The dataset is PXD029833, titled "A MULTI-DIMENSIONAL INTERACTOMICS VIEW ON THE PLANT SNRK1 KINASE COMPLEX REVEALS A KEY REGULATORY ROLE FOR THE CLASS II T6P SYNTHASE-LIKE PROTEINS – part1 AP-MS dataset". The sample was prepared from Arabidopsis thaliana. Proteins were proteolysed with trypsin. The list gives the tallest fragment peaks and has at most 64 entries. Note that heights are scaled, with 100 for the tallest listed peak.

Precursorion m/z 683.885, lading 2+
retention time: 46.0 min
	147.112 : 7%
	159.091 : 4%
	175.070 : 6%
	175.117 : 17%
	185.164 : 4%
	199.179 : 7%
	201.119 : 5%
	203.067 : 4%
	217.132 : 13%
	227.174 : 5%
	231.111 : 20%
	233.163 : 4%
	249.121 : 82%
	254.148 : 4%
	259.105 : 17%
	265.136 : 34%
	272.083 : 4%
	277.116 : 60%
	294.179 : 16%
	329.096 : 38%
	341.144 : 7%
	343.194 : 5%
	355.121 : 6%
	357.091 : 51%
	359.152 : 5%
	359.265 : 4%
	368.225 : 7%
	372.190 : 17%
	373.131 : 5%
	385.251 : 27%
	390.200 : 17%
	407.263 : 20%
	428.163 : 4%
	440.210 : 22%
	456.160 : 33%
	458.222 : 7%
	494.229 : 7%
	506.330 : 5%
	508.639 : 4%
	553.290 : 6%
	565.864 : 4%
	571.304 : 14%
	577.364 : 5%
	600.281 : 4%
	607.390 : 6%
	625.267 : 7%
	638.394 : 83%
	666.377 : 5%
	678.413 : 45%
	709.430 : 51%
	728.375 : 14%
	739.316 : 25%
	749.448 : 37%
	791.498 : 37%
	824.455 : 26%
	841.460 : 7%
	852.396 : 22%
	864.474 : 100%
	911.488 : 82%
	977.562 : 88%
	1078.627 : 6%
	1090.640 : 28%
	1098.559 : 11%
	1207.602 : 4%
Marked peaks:
ion	m/z
y1	147.112
y2	294.179
y3	407.263
y4	506.330
y6	678.413
y7	749.448
y8	864.474
y9	977.562
y10	1090.640
b2	277.116
b3	390.200
b2-H2O	259.105
b3-H2O	372.190
a2	249.121
LL-CO internal	199.179
LL internal	227.174
AATV internal	343.194
DAAT internal	359.152
Candidate: EFLLDAATVIFK
Assignment confidence: very strong
Modified residues: none
Bonds covered: 9 of 11
Neutral mass: 1365.755 Da
Probable second peptide in the scan: KIDEEILQEVINMGFDR (3+), giving y1 175.117, y4 494.229, b6 728.375, y6 739.316, b7 841.460, y7 852.396, b9 1098.559